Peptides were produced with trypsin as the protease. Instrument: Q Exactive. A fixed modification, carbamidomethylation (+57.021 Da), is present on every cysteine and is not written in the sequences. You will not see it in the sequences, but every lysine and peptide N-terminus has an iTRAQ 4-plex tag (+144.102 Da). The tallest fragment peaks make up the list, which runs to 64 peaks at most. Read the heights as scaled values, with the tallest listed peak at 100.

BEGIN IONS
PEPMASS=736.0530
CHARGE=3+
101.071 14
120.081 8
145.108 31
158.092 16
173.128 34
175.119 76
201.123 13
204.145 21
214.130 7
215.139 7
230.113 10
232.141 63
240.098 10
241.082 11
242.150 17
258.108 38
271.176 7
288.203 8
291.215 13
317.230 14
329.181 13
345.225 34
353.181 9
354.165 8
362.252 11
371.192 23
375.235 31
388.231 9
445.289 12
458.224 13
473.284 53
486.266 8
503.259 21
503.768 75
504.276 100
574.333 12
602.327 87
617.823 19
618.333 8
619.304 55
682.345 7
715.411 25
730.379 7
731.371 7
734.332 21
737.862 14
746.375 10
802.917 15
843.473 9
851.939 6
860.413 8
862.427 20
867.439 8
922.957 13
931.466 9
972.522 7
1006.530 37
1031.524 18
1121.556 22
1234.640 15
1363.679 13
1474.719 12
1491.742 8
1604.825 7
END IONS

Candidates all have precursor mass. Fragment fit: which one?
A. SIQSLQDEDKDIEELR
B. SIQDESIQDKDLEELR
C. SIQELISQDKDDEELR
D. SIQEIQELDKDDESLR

D fits best.

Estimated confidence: firm, 99%
Ions assigned:
101.071  Q immonium
145.108  cleaved tag
158.092  y1-17
173.128  internal SL-28
175.119  y1
201.123  internal SL
204.145  a1
230.113  internal QE-28
232.141  b1
240.098  internal QE-18
242.150  internal IQ
258.108  internal QE
271.176  y2-17
288.203  y2
317.230  a2
345.225  b2
353.181  internal IQE-18
371.192  internal IQE
375.235  y3
388.231  internal DK
445.289  a3
473.284  b3
486.266  y4-18
503.259  internal DKD
503.768  y7(2+)
504.276  y4
574.333  a4
602.327  b4
617.823  y9(2+)
619.304  y5
682.345  y10(2+)
715.411  b5
730.379  precursor-17(3+)
734.332  y6
737.862  y11-17(2+)
746.375  y11(2+)
802.917  y12(2+)
843.473  b6
851.939  b12(2+)
867.439  y13(2+)
922.957  y14-17(2+)
931.466  y14(2+)
1006.530  y7
1121.556  y8
1234.640  y9
1363.679  y10
1474.719  y11-17
1491.742  y11
1604.825  y12